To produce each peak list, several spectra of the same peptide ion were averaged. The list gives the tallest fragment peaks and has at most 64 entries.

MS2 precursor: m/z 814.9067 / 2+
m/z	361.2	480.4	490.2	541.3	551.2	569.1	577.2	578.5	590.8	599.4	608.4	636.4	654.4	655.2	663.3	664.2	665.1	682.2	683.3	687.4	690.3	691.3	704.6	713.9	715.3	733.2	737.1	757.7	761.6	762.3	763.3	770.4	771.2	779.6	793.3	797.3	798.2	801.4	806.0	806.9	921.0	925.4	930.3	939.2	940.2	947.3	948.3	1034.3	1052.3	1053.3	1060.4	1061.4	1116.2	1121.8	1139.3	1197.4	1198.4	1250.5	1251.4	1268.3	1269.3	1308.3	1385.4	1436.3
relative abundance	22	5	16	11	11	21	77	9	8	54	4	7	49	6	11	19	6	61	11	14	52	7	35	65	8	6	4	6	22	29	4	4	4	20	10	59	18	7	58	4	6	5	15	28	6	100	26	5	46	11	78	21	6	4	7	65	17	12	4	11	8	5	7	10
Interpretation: AMTQHLQEISESVR [very strong]
Calculated mass: 1627.7988 Da
Matched intensity: 74%
Protein match: HTH-type transcriptional repressor RspR (rspR, P0ACM2)
Organism: Escherichia coli
Residues whose order the peaks leave open: Q7-E8, S12-R14
Annotation: y3 +SVR = 361.2; y4 +E = 490.2; y5 +S = 577.2; y6 +I = 690.3; y8 +QE = 947.3; y9 +L = 1060.4; y10 +H = 1197.4; y10++ = 599.4; y11++ +Q = 663.3; y12++ +T = 713.9; y13++ +M = 779.6; b5 = 569.1; b6 +L = 682.2; b8 +QE = 939.2; b9 +I = 1052.3; b10 +S = 1139.3; b11 +E = 1268.3; y7-H2O = 801.4; y8-NH3 = 930.3; y13-H2O++ = 770.4; b5-H2O = 551.2; b6-H2O = 664.2; b7-NH3 = 793.3; b9-H2O = 1034.3; b11-H2O = 1250.5; a5 = 541.3; precursor-H2O++ = 806.0; b6 iso1 = 683.3; y6 iso1 = 691.3; b8 iso1 = 940.2; y8 iso1 = 948.3; b9 iso1 = 1053.3; y9 iso1 = 1061.4; y10 iso1 = 1198.4; b11 iso1 = 1269.3

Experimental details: Origin (species): Escherichia coli. Method used for fragmentation: CID. Low-resolution MS/MS; allow 0.5 m/z on fragment masses.